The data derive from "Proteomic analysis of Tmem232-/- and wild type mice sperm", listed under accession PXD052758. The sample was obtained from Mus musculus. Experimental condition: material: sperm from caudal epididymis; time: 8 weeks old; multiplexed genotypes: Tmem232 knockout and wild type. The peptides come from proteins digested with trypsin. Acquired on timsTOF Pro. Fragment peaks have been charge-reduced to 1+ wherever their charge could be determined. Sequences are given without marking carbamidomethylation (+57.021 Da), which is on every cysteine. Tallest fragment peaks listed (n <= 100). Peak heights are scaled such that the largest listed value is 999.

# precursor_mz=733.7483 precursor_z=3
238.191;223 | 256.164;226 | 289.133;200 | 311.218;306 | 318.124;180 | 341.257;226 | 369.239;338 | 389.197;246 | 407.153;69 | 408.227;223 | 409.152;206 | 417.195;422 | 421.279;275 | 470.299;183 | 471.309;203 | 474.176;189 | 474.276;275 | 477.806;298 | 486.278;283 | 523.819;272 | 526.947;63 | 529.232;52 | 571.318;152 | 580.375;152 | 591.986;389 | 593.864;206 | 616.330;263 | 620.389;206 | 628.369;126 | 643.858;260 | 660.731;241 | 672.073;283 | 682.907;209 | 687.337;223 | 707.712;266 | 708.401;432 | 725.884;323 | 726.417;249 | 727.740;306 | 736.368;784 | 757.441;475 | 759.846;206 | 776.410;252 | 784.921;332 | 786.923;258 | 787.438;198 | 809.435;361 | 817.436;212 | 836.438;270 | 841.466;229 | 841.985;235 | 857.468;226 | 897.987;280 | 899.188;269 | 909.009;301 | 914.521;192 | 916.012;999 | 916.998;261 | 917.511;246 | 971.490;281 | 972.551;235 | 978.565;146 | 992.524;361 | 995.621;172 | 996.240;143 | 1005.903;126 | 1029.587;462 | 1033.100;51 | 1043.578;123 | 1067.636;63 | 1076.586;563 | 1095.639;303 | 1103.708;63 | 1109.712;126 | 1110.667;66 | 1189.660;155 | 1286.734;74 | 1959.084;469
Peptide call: AALITTDVKPIAGLVATLSGCK
Estimated probability: 0.90
PTMs: only the fixed ones | Chemical formula: C97H171N25O30S | Mass error: -5.2 ppm | Share of listed intensity explained: 25% | Protein's organism: Mus musculus | Neutral mass: 2198.223 Da | Residues whose order the peaks leave open: A1-L3, T6-D7, V8-K9, A12-L14, A16-K22
Ion assignments: 736.37: y7 | 1076.59: y11 | 1189.66: y12 | 1286.73: y13 | 643.86: y13++ | 757.44: y15++ | 916.01: y18++ | 972.55: y19++ | 256.16: b3 | 470.30: b5 | 682.91: b14++ | 289.13: y2-H2O | 817.44: y8-H2O | 727.74: prec-H2O+++